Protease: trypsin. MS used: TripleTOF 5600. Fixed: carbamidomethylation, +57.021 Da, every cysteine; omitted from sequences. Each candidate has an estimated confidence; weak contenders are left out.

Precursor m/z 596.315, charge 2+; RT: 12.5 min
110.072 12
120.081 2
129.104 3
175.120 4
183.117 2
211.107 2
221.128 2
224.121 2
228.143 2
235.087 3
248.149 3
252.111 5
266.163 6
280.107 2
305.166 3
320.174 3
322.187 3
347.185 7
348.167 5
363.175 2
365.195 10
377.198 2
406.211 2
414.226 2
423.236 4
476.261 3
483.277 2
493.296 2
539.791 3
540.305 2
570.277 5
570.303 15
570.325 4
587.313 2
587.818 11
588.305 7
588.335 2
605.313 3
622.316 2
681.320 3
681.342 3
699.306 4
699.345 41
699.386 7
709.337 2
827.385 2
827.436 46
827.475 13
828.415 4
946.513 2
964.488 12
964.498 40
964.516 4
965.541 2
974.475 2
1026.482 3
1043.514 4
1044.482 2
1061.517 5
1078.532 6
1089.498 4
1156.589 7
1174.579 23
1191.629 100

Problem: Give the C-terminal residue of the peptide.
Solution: Arginine, symbol R.

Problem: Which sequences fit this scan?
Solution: LNHKEFTFR 99%

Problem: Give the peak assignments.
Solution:
prec 1191.629
y6 827.436
y5 699.345
y7 964.498
y4 570.303
immonium H 110.072
b3 365.195
b3-H2O 347.185
int HK 266.163
y8 1078.532
y8-NH3 1061.517
b3-NH3 348.167
int NH 252.111
y1 175.120
y3 423.236
b4-NH3 476.261
b5-NH3 605.313
y2-NH3 305.166
y5-H2O 681.342
y2 322.187
immonium F 120.081
b4 493.296
y3-NH3 406.211
prec-H2O 2+ 587.313
y6 2+ 414.226
b2-NH3 211.107

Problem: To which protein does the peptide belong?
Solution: Hemocyanin (A0A1Y0DT76), residues 469 to 477; number of other genes with the same peptide: 5.